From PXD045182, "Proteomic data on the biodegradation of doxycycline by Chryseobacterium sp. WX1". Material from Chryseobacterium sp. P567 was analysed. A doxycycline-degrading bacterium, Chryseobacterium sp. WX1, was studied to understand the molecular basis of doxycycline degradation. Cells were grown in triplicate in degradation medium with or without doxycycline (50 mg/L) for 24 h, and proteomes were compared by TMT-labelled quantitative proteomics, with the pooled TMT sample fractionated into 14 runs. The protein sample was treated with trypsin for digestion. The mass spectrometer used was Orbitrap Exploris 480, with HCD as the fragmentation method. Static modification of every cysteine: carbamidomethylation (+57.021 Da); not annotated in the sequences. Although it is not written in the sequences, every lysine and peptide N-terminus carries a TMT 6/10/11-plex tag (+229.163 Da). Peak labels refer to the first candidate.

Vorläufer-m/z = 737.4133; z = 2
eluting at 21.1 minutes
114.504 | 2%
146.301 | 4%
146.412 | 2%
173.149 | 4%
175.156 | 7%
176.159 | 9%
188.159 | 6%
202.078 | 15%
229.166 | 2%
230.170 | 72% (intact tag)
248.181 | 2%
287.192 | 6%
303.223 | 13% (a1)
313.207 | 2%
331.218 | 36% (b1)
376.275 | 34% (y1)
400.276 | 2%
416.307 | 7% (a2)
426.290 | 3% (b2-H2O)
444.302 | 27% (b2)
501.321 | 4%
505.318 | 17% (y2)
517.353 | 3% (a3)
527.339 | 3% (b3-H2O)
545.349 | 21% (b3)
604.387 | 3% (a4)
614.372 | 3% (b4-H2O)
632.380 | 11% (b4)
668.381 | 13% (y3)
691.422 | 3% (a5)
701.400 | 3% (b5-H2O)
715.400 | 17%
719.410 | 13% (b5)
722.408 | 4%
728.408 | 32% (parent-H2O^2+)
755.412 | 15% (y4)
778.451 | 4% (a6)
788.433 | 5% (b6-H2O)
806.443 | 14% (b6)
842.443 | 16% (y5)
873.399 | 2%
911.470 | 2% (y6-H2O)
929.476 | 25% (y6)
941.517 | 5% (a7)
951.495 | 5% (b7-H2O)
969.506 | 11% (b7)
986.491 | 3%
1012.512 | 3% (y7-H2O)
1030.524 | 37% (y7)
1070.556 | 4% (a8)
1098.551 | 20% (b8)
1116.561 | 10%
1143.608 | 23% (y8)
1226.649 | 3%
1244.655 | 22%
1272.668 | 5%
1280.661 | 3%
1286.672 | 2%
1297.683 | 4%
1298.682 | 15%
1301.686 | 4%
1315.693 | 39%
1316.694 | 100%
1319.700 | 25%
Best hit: TLTSSSYEK
Match confidence: 99%
Mods: only the fixed ones | Formula: C59[13C]8H110N12[15N]2O22 | Calculated monoisotopic mass: 1472.8128 Da | Intensity explained: 61% | Cleavages seen: 8 of 8 | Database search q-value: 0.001 | Precursor neutral mass: 1472.812 Da | Residues whose order the peaks leave open: none